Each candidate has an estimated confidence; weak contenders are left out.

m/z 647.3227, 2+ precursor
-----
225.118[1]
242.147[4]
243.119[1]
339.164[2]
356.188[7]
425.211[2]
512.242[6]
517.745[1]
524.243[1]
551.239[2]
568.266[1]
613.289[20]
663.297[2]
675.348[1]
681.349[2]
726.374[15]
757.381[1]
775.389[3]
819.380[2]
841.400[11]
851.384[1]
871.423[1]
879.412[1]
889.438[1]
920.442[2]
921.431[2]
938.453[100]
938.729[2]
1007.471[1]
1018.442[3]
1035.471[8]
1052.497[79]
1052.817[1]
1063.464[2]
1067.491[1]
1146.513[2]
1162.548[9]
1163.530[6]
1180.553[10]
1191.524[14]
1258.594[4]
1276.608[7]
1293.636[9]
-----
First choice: IQNPDITSSRY 99%
Mods: none; Formula: C55H88N16O20; Theoretical neutral mass: 1292.6361 Da; Precursor error: -4.0 ppm; Bond coverage: 8 of 10; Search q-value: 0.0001; Source protein: Actin nucleation-promoting factor WAS (WAS, P42768); Protein's organism: Homo sapiens; Residues the ladder does not order: S9-Y11
What each peak is: {"y3": 425.21, "y4": 512.24, "y5": 613.29, "y6": 726.37, "y7": 841.40, "y8": 938.45, "y9": 1052.50, "y10": 1180.55, "b2": 242.15, "b3": 356.19, "b5": 568.27, "b6": 681.35, "y8-H2O": 920.44, "y8-NH3": 921.43, "y9-NH3": 1035.47, "y9-H2O^2": 517.75, "y10-H2O": 1162.55, "y10-NH3": 1163.53, "b2-NH3": 225.12, "b3-NH3": 339.16, "b5-NH3": 551.24, "prec": 1293.64}

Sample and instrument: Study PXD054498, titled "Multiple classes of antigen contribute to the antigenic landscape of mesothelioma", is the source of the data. Species of origin: Homo sapiens. Recorded for this sample: material: pleural effusion cells; clinical group: epithelioid malignant pleural mesothelioma; extract: HLA class I peptides (W6/32 immunoprecipitation). Peptides analyzed as is, no protease digest. Analysis was carried out on Bruker Daltonics timsTOF series.